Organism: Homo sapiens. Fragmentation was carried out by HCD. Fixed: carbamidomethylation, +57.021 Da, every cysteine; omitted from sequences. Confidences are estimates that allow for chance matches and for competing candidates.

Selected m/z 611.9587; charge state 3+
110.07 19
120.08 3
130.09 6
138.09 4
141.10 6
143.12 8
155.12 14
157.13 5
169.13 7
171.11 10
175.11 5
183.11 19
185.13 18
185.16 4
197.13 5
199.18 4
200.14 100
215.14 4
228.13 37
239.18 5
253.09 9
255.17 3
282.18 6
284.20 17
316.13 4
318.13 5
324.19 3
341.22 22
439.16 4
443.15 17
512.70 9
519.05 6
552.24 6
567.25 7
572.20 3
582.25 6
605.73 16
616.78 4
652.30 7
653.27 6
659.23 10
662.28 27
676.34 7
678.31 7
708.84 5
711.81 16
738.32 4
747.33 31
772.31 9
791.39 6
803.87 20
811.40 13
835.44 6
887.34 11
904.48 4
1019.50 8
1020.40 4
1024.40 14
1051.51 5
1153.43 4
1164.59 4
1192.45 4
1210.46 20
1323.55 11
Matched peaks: 110.07: Imm-H, 143.12: int. AV-CO, 157.13: int. IA-CO, 171.11: int. AV, 185.13: int. IA, 200.14: a2, 228.13: b2, 253.09: int. HD, 284.20: int. IAV, 324.19: b3-NH3, 341.22: b3, 439.16: int. GEHD, 443.15: y4, 512.70: y9++, 572.20: y5, 605.73: y11++, 653.27: y12-H2O++, 659.23: y6, 662.28: y12++, 711.81: y13++, 738.32: y14-H2O++, 747.33: y14++, 772.31: y7, 803.87: y15++, 887.34: y8, 1024.40: y9, 1153.43: y10, 1192.45: y11-H2O, 1210.46: y11, 1323.55: y12
Call: NLIAVLGEHDLSEHDGD - 99%
Modifications: none
Error: +0.1 ppm
Explained intensity: 70%
Cleavages seen: 12 of 16
Source protein: Coagulation factor VII (F7, P08709)
Residues: 263-279